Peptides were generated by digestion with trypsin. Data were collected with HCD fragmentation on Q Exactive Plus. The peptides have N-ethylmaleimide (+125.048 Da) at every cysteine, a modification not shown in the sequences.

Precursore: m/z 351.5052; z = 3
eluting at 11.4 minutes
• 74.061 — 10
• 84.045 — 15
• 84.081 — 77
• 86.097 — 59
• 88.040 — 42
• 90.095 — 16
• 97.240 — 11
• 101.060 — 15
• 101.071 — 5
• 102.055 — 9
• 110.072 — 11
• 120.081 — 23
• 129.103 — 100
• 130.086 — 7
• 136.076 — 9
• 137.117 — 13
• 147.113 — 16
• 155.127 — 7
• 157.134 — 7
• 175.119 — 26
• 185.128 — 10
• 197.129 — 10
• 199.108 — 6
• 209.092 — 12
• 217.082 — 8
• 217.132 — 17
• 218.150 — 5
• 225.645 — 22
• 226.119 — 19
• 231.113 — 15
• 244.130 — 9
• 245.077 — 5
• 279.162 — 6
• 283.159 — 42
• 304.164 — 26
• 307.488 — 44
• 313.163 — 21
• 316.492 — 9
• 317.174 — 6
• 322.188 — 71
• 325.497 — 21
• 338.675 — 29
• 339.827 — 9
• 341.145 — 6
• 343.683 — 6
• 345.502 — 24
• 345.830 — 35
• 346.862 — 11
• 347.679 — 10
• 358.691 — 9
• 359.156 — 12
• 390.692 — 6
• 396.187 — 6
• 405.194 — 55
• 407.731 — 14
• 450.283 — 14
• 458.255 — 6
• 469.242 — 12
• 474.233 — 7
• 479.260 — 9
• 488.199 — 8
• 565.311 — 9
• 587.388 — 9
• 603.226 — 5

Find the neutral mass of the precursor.
First m/z − 1.00728, then × 3: 1051.494 Da.

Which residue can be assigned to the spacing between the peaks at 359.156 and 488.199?
The step is 129.043; glutamate (E) has residue mass 129.043 and matches it.

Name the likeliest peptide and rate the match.
DKDEDKFR (secure, 99%)

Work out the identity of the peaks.
84.045 [immonium E-H2O], 84.081 [immonium K-NH3], 88.040 [a1], 102.055 [immonium E], 120.081 [immonium F], 175.119 [y1], 217.082 [internal DE-CO], 217.132 [y3-NH3²⁺], 225.645 [y3²⁺], 226.119 [b2-H2O], 244.130 [b2], 245.077 [internal DE], 283.159 [y4²⁺], 313.163 [y7³⁺], 322.188 [y2], 338.675 [y5-H2O²⁺], 341.145 [b3-H2O], 345.502 [parent-H2O³⁺], 345.830 [parent-NH3³⁺], 347.679 [y5²⁺], 359.156 [b3], 396.187 [y6-H2O²⁺], 405.194 [y6²⁺], 450.283 [y3], 469.242 [y7²⁺], 488.199 [b4], 565.311 [y4], 603.226 [b5]